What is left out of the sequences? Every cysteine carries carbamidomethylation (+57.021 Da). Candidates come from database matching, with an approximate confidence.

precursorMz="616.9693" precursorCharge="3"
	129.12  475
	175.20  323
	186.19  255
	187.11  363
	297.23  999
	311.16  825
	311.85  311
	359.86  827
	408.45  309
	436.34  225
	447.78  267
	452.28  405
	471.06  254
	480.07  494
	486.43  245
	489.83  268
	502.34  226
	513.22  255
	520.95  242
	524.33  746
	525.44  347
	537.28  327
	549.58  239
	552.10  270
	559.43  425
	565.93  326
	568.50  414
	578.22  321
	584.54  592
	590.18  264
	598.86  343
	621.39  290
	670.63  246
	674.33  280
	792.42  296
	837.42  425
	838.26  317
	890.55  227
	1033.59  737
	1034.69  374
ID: NRSPS(ph)PPPVYDAQGKR, uncertain, 60%; alternatively NRS(ph)PSPPPVYDAQGKR, uncertain, 40%
Too few site-determining ions to place the modification firmly.
Source protein: Branchpoint-bridging protein (MSL5, Q12186) | Residues: 91-106 | Taxon: Saccharomyces cerevisiae
Peak assignments for the first candidate: 175.20 is y1, 559.43 is y5, 674.33 is y6, 837.42 is y7, 1033.59 is y9, 565.93 is y10(2+), 311.85 is b5(2+), 524.33 is b5-98, 621.39 is b6-98, 311.16 is b6-98(2+), 359.86 is b7-98(2+), 408.45 is b8-98(2+), 584.54 is precursor-98(3+), 525.44 is b5-98 M+1, 1034.69 is y9 M+1

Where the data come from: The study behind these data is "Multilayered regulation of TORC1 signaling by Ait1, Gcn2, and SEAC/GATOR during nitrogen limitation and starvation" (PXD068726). Material from Saccharomyces cerevisiae was analysed. Proteolysis: trypsin. Recorded on Orbitrap Fusion Lumos. Fragments were measured at unit resolution, so match them within 0.5 m/z.